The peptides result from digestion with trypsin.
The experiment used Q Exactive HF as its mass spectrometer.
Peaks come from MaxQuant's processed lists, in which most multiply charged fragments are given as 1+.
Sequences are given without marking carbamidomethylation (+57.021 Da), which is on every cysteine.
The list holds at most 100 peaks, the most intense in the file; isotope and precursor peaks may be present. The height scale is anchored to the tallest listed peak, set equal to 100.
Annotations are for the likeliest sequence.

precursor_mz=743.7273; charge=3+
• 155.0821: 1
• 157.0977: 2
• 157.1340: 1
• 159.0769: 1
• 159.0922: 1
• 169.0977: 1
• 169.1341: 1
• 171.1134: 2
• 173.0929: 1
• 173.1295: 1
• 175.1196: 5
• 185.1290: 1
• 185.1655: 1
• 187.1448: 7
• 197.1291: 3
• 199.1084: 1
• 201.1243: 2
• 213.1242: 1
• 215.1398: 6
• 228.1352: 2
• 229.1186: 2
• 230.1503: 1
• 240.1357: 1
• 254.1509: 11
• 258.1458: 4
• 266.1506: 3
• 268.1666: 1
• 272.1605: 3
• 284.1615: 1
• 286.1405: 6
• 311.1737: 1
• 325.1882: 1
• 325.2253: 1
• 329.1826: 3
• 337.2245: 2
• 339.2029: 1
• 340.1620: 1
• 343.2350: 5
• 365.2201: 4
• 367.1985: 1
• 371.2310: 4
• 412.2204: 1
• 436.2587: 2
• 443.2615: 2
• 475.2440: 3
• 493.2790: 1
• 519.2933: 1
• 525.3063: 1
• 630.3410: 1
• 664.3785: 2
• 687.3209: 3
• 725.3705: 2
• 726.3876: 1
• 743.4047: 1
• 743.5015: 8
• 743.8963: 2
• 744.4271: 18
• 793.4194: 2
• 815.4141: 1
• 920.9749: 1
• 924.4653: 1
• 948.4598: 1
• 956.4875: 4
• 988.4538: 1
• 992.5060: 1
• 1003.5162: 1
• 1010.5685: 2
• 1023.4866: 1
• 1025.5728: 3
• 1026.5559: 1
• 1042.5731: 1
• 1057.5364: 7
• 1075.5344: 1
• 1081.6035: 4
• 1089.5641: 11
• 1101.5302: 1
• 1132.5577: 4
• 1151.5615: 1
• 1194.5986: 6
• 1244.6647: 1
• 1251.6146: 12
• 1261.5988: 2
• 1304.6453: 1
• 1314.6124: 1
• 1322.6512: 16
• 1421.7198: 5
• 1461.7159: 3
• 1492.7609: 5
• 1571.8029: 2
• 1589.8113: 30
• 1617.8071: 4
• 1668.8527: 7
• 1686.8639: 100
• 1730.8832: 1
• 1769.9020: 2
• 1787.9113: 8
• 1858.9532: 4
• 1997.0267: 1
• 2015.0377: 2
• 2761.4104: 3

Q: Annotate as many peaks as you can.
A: y1 +R = 175.12 | y5 = 664.38 | y6 +E = 793.42 | y7 +Y = 956.49 | y8 +T = 1057.54 | y9 +H = 1194.60 | y10 +G = 1251.61 | y11 +A = 1322.65 | y12 +V = 1421.72 | y13 +A = 1492.76 | y14 +P = 1589.81 | y15 +P = 1686.86 | y16 +T = 1787.91 | y17 +A = 1858.95 | y19 +GV = 2015.04 | b2 +LT = 215.14 | b3 +G = 272.16 | b4 +V = 371.23 | y4-NH3 = 519.29 | y11-H2O = 1304.65 | y14-H2O = 1571.80 | y15-H2O = 1668.85 | y16-H2O = 1769.90 | y17-H2O 2+ = 920.97 | y19-H2O = 1997.03 | b2-H2O = 197.13 | b3-H2O = 254.15 | b6-H2O = 525.31 | a2 = 187.14 | a4 = 343.24 | int(AT-H2O) = 155.08 | int(GV) = 157.10 | int(TG) = 159.08 | int(PA) = 169.10 | int(VA) = 171.11 | int(AT) = 173.09 | int(TP) = 199.11 | int(GVA) = 228.14 | int(TGV-H2O) = 240.14 | int(TGV) = 258.15 | int(PPA) = 266.15 | int(PAV) = 268.17 | int(TGVA) = 329.18 | int(PAVA) = 339.20 | int(PPAV) = 365.22 | int(ATPP) = 367.20 | int(PPAVA) = 436.26 | int(PPAVAG) = 493.28

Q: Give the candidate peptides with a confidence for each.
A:
1. LTGVATPPAVAGHTYEQYVVR (confident)

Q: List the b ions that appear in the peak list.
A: b2, b3 and b4.

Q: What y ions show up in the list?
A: y1, y5, y6, y7, y8, y9, y10, y11, y12, y13, y14, y15, y16, y17 and y19.